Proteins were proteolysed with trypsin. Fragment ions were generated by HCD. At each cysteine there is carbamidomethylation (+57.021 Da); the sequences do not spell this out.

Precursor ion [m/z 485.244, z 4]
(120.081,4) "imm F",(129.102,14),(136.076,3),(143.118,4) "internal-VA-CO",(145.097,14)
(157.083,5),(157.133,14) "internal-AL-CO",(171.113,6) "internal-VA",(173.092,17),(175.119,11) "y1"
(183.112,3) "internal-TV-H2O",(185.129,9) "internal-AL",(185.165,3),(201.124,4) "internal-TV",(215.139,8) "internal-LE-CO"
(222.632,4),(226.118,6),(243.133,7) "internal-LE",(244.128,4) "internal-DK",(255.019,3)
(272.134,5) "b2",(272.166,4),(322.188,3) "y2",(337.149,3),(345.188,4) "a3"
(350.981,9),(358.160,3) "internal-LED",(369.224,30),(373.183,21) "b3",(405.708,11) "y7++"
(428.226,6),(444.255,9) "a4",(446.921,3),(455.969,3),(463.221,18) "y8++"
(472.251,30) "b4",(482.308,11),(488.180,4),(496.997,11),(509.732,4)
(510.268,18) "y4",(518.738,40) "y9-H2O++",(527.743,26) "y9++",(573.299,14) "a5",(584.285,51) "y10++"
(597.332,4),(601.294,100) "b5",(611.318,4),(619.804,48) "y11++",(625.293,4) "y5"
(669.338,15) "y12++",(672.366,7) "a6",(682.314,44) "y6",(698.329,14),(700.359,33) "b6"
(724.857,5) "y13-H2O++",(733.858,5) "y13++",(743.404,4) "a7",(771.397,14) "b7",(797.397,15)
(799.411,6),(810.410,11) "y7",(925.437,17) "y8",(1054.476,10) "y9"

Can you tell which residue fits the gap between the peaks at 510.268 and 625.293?
A residue mass of 115.027, that of aspartate (D), matches the observed gap of 115.025.

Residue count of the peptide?
It contains 17 residues.

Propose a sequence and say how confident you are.
RDTVEVALEDKGDSTFR [firm]

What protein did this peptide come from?
Filamin-C (FLNC, Q14315), residues 421 to 437.

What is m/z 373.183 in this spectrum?
m/z 373.183 corresponds to b3, i.e. the first 3 residues (RDT), charge 1+.

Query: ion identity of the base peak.
Peak at m/z 601.294, assigned b5: the first 5 residues (RDTVE), charge 1+.

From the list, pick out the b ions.
b2, b3, b4, b5, b6 and b7.